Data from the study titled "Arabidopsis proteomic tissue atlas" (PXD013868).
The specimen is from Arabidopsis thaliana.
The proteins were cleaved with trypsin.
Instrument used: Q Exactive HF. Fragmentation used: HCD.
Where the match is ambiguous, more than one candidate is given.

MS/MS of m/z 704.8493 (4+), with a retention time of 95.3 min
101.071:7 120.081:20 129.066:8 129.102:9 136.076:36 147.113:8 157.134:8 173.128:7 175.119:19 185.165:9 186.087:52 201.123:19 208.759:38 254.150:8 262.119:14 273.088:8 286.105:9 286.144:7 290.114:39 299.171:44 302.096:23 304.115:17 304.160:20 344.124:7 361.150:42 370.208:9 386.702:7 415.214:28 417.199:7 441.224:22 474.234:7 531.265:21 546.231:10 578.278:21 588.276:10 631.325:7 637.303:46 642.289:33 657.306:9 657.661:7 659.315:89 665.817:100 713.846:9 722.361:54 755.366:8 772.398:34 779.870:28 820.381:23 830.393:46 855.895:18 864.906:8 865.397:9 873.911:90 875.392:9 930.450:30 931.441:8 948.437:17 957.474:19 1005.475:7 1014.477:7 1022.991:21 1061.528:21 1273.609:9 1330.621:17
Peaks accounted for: y1+ (175.119), y2+ (304.160), y3+ (441.224), y4+ (578.278), y6+ (820.381), y7+ (948.437), y8+ (1061.528), y8++ (531.265), y10+ (1273.609), y10++ (637.303), y11+ (1330.621), y11++ (665.817), y12++ (722.361), y13++ (779.870), y14++ (830.393), y15++ (873.911), y16++ (930.450), y18++ (1022.991), b2+ (290.114), b3+ (361.150), b4+ (474.234), b5+ (588.276), b6+ (659.315), b7+ (772.398), b9+ (957.474), y11-NH3++ (657.306), y12-NH3++ (713.846), y15-H2O++ (864.906), y15-NH3++ (865.397), y18-NH3++ (1014.477), b6-NH3+ (642.289), b7-NH3+ (755.366), a2+ (262.119), LS-CO internal (173.128), NA internal (186.087), LS internal (201.123), STD-H2O internal (286.105), AIN internal (299.171), STD internal (304.115), AAIN internal (370.208), LSTD internal (417.199), imm(Q) (101.071)
Rank 1: W(diox)AAINAIGQLSTDLGPDLQNQHHER (fairly high)
Monoisotopic mass: 2815.3638 Da; Error: +1.5 ppm; Bond coverage: 20 of 24; Order taken from the database: W1-A2, G8-Q9, P16-D17, N20-Q21